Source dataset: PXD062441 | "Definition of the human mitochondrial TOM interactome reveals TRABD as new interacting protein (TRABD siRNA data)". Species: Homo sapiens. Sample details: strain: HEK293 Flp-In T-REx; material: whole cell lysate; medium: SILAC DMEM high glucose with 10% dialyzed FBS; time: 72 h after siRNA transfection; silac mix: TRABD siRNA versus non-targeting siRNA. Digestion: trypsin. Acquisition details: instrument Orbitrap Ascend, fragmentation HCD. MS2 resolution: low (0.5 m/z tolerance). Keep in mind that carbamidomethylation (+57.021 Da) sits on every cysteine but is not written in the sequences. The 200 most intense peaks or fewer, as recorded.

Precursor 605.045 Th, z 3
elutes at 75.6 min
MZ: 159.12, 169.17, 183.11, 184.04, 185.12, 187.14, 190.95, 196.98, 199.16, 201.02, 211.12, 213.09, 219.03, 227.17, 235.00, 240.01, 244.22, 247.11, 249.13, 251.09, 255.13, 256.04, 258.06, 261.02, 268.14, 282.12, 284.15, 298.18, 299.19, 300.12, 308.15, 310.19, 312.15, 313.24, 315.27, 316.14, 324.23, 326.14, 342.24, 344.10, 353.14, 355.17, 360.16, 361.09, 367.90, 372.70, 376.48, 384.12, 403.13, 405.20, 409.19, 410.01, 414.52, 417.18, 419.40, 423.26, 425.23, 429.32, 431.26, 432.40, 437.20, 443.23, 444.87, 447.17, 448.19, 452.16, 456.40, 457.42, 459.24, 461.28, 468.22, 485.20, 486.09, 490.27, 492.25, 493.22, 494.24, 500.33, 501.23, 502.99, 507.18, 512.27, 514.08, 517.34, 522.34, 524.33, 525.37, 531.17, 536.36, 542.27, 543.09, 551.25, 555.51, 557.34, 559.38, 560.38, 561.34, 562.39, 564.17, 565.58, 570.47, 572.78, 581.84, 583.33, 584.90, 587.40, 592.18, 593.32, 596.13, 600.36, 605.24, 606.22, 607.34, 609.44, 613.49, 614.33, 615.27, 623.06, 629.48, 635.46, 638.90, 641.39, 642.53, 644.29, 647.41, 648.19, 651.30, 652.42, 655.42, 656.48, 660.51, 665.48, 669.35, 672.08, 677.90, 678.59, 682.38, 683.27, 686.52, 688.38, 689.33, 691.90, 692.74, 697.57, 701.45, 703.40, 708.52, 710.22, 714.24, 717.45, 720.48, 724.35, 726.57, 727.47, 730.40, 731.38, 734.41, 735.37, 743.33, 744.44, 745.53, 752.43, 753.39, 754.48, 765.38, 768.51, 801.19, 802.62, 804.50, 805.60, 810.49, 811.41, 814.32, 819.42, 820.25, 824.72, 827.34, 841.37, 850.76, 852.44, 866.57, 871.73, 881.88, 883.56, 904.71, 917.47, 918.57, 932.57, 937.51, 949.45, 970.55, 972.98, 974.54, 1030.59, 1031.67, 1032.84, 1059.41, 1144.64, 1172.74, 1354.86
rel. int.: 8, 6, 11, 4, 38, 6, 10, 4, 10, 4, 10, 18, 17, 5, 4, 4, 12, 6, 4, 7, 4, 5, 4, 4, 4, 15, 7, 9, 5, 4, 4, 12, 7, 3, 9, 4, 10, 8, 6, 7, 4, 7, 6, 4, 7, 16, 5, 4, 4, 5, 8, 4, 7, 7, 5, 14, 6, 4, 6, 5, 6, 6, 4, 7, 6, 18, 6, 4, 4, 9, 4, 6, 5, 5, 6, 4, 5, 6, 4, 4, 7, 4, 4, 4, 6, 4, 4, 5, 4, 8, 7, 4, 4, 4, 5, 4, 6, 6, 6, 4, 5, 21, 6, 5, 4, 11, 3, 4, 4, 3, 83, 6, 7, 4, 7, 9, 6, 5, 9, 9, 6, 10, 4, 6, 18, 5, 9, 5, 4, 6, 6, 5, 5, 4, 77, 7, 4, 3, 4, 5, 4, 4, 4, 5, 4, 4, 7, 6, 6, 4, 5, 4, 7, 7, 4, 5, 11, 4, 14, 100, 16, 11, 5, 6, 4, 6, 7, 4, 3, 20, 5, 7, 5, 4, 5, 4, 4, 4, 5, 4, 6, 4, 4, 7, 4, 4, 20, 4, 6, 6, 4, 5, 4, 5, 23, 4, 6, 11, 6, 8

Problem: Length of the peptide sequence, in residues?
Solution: It has 15 residues.

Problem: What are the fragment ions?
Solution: 185.12 (y1) | 282.12 (y2) | 805.60 (y6) | 918.57 (y7) | 1031.67 (y8) | 1144.64 (y9) | 572.78 (y9 2+) | 629.48 (y10 2+) | 1354.86 (y11) | 677.90 (y11 2+) | 213.09 (b2) | 360.16 (b3) | 459.24 (b4) | 651.30 (b6-H2O) | 641.39 (a6) | 652.42 (b6-H2O isotope) | 1032.84 (y8 isotope)

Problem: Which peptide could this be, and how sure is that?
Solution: LVFVPLLLLCNIK[+8.0142]PR[+10.0083]
Probability correct: 0.99

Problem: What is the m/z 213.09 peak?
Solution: m/z 213.09 is b2: the first 2 residues (LV), charge 1+.